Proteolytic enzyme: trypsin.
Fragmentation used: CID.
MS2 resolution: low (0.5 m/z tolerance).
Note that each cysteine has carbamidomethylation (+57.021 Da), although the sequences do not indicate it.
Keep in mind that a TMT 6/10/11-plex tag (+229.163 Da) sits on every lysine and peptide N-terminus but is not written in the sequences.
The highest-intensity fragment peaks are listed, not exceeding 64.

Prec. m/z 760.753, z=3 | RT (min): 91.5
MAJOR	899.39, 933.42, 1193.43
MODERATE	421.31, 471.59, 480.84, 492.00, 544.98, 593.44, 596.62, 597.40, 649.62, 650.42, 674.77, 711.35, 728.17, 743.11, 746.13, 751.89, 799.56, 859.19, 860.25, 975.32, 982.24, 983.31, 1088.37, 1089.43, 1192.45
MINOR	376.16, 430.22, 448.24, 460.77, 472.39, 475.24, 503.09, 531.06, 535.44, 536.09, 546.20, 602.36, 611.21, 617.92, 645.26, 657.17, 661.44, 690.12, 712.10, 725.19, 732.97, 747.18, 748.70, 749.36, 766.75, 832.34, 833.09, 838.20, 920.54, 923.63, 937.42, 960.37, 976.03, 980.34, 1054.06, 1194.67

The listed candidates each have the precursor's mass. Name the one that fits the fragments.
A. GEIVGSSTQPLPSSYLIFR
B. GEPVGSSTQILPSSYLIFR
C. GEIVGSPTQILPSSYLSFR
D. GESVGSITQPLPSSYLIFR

The peptide is GESVGSITQPLPSSYLIFR (D).

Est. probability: 99%
Peaks accounted for:
503.09,b3
531.06,y4-NH3
544.98,b9(2+)
593.44,b10(2+)
596.62,y10(2+)
649.62,b11(2+)
711.35,y5 or y12(2+)
728.17,b6-H2O
732.97,b13-H2O(2+)
746.13,b6
747.18,b6 13C
859.19,b7
860.25,b7 13C
933.42,y17(2+)
960.37,b8
980.34,b17(2+)
982.24,y8
1088.37,b9
1089.43,b9 13C
1192.45,y10